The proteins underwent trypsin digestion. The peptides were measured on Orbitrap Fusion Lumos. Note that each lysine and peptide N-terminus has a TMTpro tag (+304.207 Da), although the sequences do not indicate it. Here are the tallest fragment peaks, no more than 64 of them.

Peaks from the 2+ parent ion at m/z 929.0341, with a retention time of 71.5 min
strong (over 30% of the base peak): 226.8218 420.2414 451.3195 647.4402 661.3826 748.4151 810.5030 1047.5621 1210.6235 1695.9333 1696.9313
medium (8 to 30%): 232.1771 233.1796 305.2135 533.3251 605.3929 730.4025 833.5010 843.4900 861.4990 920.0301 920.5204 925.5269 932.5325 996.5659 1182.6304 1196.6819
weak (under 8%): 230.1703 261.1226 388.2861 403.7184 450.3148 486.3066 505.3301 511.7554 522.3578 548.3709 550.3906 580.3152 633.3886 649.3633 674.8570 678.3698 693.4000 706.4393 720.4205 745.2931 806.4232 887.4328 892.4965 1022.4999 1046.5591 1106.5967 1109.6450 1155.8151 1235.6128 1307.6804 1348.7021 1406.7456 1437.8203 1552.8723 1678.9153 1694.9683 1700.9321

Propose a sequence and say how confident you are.
DLQSIADYPVK
Conf.: 99%

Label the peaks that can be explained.
y3 647.44
b7 1047.56
y1 451.32
y4 810.50
b8 1210.62
b1 420.24
b4 748.42
b3 661.38
b5 861.50
y6 996.57
b2 533.33
b6 932.53
y8 1196.68
b5-H2O 843.49
whole tag 305.21
y5 925.53
prec-H2O 2+ 920.03
b4-H2O 730.40
a5 833.50
prec-NH3 2+ 920.52
a8 1182.63
b10 1406.75
y7 1109.65
y10 1437.82
int(YP) 261.12
b9 1307.68
a4 720.42
y2 550.39
a3 633.39
a2 505.33

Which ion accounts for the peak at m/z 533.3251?
m/z 533.3251 is b2: the first 2 residues (DL), charge 1+.

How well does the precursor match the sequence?
The m/z calculates to 929.0343, so the error is -0.2 ppm.

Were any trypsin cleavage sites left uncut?
None.